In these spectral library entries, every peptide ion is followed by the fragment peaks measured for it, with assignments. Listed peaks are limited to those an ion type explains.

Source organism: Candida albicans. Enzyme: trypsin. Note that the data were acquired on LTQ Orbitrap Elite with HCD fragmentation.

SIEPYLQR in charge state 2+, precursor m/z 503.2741
101.072	7	imm Q
102.056	18	imm E
136.076	77	imm Y
158.093	10	y1-NH3
173.129	100	a2
175.120	35	y1
201.124	31	b2
286.150	5	y2-NH3
303.179	9	y2
416.264	11	y3
579.330	11	y4
676.382	49	y5
787.411	6	y6-H2O
805.424	19	y6
P(correct): 99%

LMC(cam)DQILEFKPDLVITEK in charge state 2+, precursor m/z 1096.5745
120.082	56	imm F
129.103	100	y1-H2O
130.087	35	y1-NH3
133.044	55	imm C(cam)
147.114	71	y1
217.138	46	a2
245.133	32	b2
258.145	33	y2-H2O
326.173	53	int. PDL
377.207	99	y3
404.126	64	int. C(cam)DQ
490.290	43	y4
517.213	40	int. C(cam)DQI
535.169	36	int. MC(cam)DQ
648.248	57	b5
761.332	49	b6
914.532	100	y8
1042.602	40	y9
1087.564	31	precursor-H2O^2
1189.698	55	y10
1318.732	49	y11
1431.822	67	y12
P(correct): 99%

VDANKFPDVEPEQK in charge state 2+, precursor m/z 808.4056
101.072	19	imm Q
120.081	39	imm F
129.103	89	y1-H2O
130.087	18	y1-NH3
147.114	42	y1
215.104	28	b2
258.145	32	a3
275.173	20	y2
286.141	19	b3
355.162	21	int. PEQ
400.188	12	b4
501.270	100	y4
528.282	12	b5
630.316	14	y5
657.340	18	b6-H2O
675.349	39	b6
729.380	14	y6
941.463	77	y8
1088.534	29	y9
P(correct): 99%